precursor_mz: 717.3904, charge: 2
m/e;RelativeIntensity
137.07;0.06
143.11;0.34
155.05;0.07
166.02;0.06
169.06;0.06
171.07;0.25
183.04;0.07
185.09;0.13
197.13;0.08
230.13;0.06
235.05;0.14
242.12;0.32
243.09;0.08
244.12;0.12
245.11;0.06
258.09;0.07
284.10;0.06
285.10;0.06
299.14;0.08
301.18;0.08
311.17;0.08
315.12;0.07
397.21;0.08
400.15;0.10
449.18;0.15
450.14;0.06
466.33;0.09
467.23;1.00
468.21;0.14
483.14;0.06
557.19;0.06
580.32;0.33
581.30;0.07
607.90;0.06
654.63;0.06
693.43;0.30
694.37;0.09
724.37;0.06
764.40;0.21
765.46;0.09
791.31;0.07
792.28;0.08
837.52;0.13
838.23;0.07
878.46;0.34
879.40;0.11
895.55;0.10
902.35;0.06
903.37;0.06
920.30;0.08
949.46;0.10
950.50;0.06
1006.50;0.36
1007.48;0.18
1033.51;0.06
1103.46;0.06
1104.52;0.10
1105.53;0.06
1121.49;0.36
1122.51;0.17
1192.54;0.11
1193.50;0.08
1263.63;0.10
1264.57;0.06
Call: GIAADGANALLPANR[Label:13C(6)15N(4)]
Confidence in the match: very high
Mods: a heavy SILAC label on R15
Share of listed intensity explained: 71%
Protein: RNA polymerase II-associated protein 3 (RPAP3, Q9H6T3)
Residues: 308-322
Organism: Homo sapiens
Neutral mass: 1432.766 Da
Residues the ladder does not order: G1-I2, P12-A13
Fragment matches: 143.11: a2, 171.07: b2, 185.09: y1, 242.12: b3, 285.10: a4, 299.14: y2, 400.15: a5, 449.18: y4-H2O, 467.23: y4, 468.21: y4 M+1, 580.32: y5, 581.30: y5 M+1, 693.43: y6, 694.37: y6 M+1, 724.37: b9-NH3, 764.40: y7, 765.46: y7 M+1, 878.46: y8, 879.40: y8 M+1, 949.46: y9, 1006.50: y10, 1007.48: y10 M+1, 1103.46: y11-H2O, 1104.52: y11-NH3, 1105.53: y11-NH3 M+1, 1121.49: y11, 1122.51: y11 M+1, 1192.54: y12, 1193.50: y12 M+1, 1263.63: y13, 1264.57: y13 M+1

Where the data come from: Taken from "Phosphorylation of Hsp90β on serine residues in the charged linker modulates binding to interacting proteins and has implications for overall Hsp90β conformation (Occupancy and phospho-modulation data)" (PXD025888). Sample origin: Homo sapiens. Tandem mass spectra were obtained on Orbitrap Fusion. Expect fragment mass errors of up to 0.5 m/z.